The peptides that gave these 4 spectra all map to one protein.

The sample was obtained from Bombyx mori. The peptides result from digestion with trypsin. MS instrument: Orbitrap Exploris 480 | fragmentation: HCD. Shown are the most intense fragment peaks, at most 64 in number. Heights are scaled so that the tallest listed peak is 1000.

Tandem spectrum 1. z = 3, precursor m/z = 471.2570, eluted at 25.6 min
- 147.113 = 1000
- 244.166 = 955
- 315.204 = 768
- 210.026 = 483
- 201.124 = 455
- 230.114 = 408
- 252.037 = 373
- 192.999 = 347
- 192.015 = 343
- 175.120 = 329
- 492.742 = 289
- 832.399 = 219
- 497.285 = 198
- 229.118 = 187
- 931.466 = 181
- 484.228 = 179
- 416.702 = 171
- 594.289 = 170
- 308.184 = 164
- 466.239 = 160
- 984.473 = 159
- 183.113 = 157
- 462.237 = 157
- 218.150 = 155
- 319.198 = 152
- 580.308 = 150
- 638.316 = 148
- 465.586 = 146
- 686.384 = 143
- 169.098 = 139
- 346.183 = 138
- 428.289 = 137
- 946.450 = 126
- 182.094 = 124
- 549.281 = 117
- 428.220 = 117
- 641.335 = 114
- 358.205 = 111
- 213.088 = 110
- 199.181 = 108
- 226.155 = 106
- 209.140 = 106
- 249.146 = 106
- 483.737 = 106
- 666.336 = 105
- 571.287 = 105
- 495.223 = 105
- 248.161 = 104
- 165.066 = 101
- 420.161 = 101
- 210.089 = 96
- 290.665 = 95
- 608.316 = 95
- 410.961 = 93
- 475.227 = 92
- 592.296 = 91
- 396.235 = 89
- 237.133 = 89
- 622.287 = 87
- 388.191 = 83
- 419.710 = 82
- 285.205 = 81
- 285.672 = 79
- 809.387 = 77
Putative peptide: RKPDTQEEIPAK (prob. 0.99)
Fragment ions: y1 (147.11), y2-NH3 (201.12), y2 (218.15), b4(2+) (249.15), b2 (285.21), b5-H2O(2+) (290.67), y3 (315.20), b7-NH3(2+) (419.71), b7(2+) (428.22), y4 (428.29), precursor-NH3(3+) (465.59), b8-H2O(2+) (483.74), b8-NH3(2+) (484.23), b8(2+) (492.74), b4 (497.29), b9(2+) (549.28), b8 (984.47)

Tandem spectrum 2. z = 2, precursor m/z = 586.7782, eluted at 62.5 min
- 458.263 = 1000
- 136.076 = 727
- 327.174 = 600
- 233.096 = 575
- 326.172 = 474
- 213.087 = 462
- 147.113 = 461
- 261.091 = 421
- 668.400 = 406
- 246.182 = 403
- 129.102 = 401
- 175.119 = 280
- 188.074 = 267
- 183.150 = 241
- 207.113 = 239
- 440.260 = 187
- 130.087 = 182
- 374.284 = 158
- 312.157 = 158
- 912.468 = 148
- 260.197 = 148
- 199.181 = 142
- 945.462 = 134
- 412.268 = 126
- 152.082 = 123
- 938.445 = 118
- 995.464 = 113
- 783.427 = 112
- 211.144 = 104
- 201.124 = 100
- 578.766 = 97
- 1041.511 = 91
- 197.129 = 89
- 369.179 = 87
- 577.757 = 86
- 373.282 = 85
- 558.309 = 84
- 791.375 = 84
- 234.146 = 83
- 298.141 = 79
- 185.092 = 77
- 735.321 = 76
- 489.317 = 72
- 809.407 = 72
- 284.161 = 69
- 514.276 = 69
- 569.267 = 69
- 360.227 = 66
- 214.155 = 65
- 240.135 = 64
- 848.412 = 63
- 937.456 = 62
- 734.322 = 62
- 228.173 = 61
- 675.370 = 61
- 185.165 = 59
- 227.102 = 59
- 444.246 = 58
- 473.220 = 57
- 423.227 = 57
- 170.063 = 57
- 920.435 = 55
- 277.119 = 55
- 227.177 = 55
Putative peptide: MEEDPIPDVK (prob. 0.99)
Fragment ions: y1-H2O (129.10), y1-NH3 (130.09), y1 (147.11), y2-H2O (228.17), a2 (233.10), y2 (246.18), b2 (261.09), PDV internal (312.16), DPI internal (326.17), DPIP internal (423.23), y4 (458.26), y6 (668.40), y7 (783.43), y8 (912.47), y9 (1041.51)

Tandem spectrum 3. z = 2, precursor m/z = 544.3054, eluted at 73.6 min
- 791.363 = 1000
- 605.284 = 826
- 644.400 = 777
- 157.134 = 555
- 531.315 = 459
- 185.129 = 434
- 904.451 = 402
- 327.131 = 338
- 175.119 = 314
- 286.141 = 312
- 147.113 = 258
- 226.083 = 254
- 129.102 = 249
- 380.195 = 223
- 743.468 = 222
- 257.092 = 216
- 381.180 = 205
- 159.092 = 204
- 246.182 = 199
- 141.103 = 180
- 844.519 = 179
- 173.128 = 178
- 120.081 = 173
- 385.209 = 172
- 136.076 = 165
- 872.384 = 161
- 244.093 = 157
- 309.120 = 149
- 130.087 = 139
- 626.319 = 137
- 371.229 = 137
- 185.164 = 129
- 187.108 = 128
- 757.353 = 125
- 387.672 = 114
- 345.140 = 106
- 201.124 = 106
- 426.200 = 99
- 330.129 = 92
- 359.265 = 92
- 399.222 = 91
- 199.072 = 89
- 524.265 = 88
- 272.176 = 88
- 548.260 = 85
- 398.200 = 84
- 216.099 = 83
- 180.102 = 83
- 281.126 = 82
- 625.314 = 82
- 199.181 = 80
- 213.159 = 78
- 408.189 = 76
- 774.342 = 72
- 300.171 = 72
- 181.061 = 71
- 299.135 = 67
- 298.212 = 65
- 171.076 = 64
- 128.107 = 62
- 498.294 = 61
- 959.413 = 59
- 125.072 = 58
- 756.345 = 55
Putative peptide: ENTVIGDIVK (prob. 0.99)
Fragment ions: y1-H2O (129.10), y1-NH3 (130.09), y1 (147.11), a2 (216.10), b2-H2O (226.08), b2 (244.09), y2 (246.18), IGD internal (286.14), b3-H2O (327.13), b3 (345.14), y3 (359.27), TVIG internal (371.23), VIGD internal (385.21), IGDI internal (399.22), b4-H2O (426.20), y5 (531.32), y6 (644.40), y7 (743.47), y8 (844.52)

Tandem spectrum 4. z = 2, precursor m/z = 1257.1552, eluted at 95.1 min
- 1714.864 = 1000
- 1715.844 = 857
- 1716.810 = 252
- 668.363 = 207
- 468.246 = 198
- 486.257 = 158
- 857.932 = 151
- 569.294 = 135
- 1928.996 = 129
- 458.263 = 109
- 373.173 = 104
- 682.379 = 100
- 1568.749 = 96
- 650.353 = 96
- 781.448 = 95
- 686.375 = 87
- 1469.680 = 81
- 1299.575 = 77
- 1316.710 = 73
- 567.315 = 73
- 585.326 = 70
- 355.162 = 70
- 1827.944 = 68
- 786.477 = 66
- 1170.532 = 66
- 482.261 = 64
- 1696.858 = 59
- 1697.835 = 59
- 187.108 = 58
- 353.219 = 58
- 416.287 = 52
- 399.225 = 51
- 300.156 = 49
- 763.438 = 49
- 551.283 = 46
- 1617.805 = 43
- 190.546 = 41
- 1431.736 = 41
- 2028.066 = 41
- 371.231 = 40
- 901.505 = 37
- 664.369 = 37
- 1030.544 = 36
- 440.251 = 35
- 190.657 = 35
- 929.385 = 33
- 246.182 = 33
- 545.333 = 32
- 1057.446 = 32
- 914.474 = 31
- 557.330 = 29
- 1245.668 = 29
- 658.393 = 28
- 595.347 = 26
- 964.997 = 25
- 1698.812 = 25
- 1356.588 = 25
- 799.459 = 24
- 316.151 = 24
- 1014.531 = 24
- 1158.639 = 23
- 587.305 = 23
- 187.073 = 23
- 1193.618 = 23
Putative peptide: SVEGLVTIPGEDASKEDQIEGLVK (prob. 0.99)
Fragment ions: EG internal (187.07), b2 (187.11), y2 (246.18), EGL internal (300.16), b3 (316.15), b4-H2O (355.16), GLVT internal (371.23), b4 (373.17), VEGL internal (399.23), y4 (416.29), a5 (458.26), b5-H2O (468.25), b5 (486.26), y5 (545.33), a6 (557.33), b6-H2O (567.32), b6 (585.33), b7-H2O (668.36), b7 (686.38), b8-H2O (781.45), y7 (786.48), b8 (799.46), y16(2+) (857.93), y8 (901.51), y17(2+) (914.47), y18(2+) (965.00), y19(2+) (1014.53), y9 (1030.54), y10 (1158.64), y11 (1245.67), y12 (1316.71), y13 (1431.74), y15 (1617.81), y16-H2O (1696.86), y16-NH3 (1697.84), y16 (1714.86), y17 (1827.94), y18 (1929.00), y19 (2028.07)

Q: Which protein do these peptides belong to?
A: Enolase-phosphatase E1 (A0A8R2R8M9).